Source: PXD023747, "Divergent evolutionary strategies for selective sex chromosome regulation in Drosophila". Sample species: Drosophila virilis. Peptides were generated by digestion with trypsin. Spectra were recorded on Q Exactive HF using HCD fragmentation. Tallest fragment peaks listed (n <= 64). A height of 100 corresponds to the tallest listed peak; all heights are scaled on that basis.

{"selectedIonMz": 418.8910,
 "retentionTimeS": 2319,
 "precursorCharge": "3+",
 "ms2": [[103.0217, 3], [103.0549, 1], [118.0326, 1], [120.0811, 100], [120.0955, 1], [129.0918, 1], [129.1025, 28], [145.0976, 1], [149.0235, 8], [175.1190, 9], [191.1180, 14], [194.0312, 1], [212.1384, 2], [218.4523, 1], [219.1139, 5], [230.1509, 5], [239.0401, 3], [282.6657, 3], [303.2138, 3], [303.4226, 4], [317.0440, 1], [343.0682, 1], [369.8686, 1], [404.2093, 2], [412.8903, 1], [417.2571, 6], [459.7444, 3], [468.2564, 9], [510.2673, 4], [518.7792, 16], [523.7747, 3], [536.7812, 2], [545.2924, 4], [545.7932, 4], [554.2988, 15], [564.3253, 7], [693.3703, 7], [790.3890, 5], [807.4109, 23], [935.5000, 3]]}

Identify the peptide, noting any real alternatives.
FATKNEFNKR, probability 99%

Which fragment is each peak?
imm(F) 120.0811
y1 175.1190
a2 191.1180
TK-H2O internal 212.1384
b2 219.1139
TK internal 230.1509
y4 2+ 282.6657
y2 303.2138
y9 3+ 369.8686
y6 2+ 404.2093
precursor-H2O 3+ 412.8903
y3 417.2571
y7-NH3 2+ 459.7444
y7 2+ 468.2564
y8-NH3 2+ 510.2673
y8 2+ 518.7792
y9-H2O 2+ 545.2924
y9-H2O 2+ isotope 545.7932
y9 2+ 554.2988
y4 564.3253
y5 693.3703
y6-NH3 790.3890
y6 807.4109
y7 935.5000